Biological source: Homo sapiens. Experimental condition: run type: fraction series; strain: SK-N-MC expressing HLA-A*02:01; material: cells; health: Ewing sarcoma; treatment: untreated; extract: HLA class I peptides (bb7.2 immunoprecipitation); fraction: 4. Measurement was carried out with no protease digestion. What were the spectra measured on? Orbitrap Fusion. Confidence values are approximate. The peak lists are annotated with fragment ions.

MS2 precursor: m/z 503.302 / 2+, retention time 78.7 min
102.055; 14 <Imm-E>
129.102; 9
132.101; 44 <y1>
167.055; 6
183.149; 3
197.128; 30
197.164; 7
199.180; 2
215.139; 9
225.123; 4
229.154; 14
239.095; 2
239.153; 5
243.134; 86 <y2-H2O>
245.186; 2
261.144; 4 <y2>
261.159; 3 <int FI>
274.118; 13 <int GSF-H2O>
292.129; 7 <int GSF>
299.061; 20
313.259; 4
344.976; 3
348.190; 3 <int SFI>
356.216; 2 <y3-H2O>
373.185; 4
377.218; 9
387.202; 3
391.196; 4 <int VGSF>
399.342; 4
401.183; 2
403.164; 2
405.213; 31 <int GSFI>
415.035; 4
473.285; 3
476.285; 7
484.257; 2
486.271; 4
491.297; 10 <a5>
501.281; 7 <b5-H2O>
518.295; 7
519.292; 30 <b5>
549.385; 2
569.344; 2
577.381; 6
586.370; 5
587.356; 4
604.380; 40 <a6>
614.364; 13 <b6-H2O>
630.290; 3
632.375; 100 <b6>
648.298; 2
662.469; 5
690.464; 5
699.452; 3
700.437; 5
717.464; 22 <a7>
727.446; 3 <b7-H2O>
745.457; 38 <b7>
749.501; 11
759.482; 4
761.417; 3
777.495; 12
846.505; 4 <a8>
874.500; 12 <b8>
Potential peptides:
1) KVGSFIIEL	high, 98%
Elemental formula: C48H80N10O13 | Calculated monoisotopic mass: 1004.5906 Da | Intensity explained: 67% | Taxon: Homo sapiens | Neutral mass: 1004.589 Da